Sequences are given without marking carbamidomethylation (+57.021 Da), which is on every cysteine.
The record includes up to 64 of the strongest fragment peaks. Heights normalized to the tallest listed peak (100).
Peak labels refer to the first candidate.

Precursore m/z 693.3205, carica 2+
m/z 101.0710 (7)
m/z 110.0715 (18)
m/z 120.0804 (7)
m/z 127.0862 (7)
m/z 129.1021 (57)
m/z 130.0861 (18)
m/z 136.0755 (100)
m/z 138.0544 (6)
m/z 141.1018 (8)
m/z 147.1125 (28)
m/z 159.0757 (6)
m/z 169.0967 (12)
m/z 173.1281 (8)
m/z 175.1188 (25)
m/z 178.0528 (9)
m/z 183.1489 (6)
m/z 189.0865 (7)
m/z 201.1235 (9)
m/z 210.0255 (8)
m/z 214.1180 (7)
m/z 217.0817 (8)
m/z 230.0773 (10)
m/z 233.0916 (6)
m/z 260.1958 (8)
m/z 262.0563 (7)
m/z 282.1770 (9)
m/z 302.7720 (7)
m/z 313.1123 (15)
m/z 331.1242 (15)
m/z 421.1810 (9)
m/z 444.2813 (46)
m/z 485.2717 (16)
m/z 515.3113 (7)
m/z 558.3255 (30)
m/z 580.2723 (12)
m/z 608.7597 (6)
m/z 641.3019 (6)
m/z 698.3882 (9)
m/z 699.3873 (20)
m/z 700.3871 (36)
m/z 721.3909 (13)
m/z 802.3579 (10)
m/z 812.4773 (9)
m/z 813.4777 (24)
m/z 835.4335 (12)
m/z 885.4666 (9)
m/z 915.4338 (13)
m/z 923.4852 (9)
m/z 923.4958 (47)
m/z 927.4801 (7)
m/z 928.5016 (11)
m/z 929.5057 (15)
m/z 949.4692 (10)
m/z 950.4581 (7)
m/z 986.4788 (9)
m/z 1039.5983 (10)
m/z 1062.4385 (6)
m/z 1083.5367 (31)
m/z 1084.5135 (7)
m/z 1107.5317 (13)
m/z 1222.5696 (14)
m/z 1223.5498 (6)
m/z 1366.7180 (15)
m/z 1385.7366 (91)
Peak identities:
147.11 → y1 +K
260.20 → y2 +L
444.28 → y4 +PS
1107.53 → y10
1222.57 → y11 +D
129.10 → y1-H2O
130.09 → y1-NH3
136.08 → imm Y
Possible identities:
#1 YDGNNNYTPSLK, 85%
Modified residues: none | Molecular formula: C60H88N16O22 | Theoretical neutral mass: 1384.6259 Da | Mass error: +0.4 ppm | Protein match: IgA heavy chain variable region (K7T9R0) | Taxon: Mus musculus | Observed mass: 1384.626 Da

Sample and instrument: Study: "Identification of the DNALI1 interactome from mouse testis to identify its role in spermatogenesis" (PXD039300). The sample was obtained from Mus musculus. Sample details: material: testis; genotype: wild type; treatment: anti-DNALI1 immunoprecipitation; extract: anti-DNALI1 immunoprecipitate; method: Orbitrap Fusion HCD DDA. The proteins were cleaved with trypsin. Fragment peaks have been charge-reduced to 1+ wherever their charge could be determined.